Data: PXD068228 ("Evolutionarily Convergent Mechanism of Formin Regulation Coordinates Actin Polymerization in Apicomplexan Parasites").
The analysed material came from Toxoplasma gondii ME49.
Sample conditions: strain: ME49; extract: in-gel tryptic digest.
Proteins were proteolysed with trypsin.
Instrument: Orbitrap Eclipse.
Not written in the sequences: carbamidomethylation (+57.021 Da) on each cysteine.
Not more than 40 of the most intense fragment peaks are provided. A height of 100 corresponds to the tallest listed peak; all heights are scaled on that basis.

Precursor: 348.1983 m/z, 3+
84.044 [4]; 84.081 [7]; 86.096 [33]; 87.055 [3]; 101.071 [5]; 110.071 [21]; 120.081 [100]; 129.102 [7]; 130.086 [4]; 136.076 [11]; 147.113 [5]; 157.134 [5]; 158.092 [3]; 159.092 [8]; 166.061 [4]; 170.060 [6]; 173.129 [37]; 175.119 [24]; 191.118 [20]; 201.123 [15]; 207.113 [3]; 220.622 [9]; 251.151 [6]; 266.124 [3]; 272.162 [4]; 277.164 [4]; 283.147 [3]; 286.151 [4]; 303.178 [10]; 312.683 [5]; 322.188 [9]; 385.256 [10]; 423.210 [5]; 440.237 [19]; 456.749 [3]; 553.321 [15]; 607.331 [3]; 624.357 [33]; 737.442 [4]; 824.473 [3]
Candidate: AFSLALHQR (0.99)
PTMs: none; Formula: C47H75N15O12; Precursor error: +1.1 ppm; Explained intensity: 83%; Bonds covered: 7 of 8; Source protein: ubiquitinyl hydrolase 1 (TGME49_246090, A0A125YZJ4); Species: Toxoplasma gondii; Order not shown by the fragments: A1-F2
Assignments: F immonium (120.08); internal-SL-28 (173.13); L/I immonium (86.10); y5 (624.36); y1 (175.12); H immonium (110.07); a2 (191.12); y3 (440.24); y4 (553.32); internal-SL (201.12); y2 (303.18); y3^2 (220.62); internal-ALH (322.19); internal-LH (251.15); y3-17 (423.21); Q immonium (101.07); y5^2 (312.68); y2-17 (286.15); y4^2 (277.16); internal-SLA (272.16); Q-17 immonium (84.04); y6 (737.44); y5-17 (607.33); y1-17 (158.09); internal-HQ (266.12); y7 (824.47)